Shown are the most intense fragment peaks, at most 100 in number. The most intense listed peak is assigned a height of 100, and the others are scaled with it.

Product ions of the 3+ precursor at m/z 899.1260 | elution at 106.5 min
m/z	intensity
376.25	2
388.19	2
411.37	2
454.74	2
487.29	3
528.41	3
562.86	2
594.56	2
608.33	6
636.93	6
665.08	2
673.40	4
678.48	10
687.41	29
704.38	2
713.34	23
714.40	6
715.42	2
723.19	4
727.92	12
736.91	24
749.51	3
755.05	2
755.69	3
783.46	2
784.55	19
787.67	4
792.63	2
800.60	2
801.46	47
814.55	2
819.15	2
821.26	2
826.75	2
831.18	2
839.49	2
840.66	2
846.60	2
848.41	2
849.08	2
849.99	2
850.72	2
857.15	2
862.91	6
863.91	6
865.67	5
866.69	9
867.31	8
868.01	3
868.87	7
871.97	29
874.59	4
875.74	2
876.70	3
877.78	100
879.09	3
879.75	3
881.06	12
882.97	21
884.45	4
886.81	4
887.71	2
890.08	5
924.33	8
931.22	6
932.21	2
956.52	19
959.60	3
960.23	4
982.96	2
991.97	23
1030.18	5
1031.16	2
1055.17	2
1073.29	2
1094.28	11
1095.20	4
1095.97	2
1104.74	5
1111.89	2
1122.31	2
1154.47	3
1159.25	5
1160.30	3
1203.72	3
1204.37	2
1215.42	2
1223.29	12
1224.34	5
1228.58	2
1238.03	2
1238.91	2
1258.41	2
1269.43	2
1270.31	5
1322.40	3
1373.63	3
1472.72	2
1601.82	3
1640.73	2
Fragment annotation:
* 487.29 = y4
* 713.34 = y6 +PE
* 931.22 = y8 +M(ox)A
* 1094.28 = y9 +Y
* 1223.29 = y10 +E
* 1322.40 = y11 +V
* 821.26 = b3 +(tmt)-K(tmt)AY
* 454.74 = b4^2 +S
* 608.33 = b6^2 +FC(cam)
* 1373.63 = b8 +GT
* 687.41 = b8^2
* 736.91 = b9^2 +V
* 1601.82 = b10 +E
* 801.46 = b10^2
* 882.97 = b11^2 +Y
* 956.52 = b12^2 +M(ox)
* 991.97 = b13^2 +A
* 1104.74 = b15^2 +PE
* 1154.47 = b16^2 +V
* 727.92 = b9-H2O^2
* 714.40 = y6+i
* 932.21 = y8+i
* 1095.20 = y9+i
* 1224.34 = y10+i
Candidates:
- (tmt)-K(tmt)AYSFC(cam)GTVEYM(ox)APEVVNR (almost certain, 99%)
Error: +0.4 ppm
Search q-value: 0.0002
Precursor neutral mass: 2694.356 Da

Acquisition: The sample was sourced from Homo sapiens. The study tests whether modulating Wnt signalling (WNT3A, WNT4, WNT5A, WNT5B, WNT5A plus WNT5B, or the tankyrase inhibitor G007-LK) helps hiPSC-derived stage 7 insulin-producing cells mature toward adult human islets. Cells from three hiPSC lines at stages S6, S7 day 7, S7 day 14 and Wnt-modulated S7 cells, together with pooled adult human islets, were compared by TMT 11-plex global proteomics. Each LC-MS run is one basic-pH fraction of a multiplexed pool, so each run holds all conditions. Recorded for this sample: run type: fraction series; material: hiPSC-derived pancreatic endocrine cells and adult pancreatic islets (mixed in TMT pool); extract: basic pH reversed-phase peptide fraction. Protein cleavage by trypsin. These are CID spectra acquired on Orbitrap Fusion. Fragment masses are of low resolution, good to about 0.5 m/z.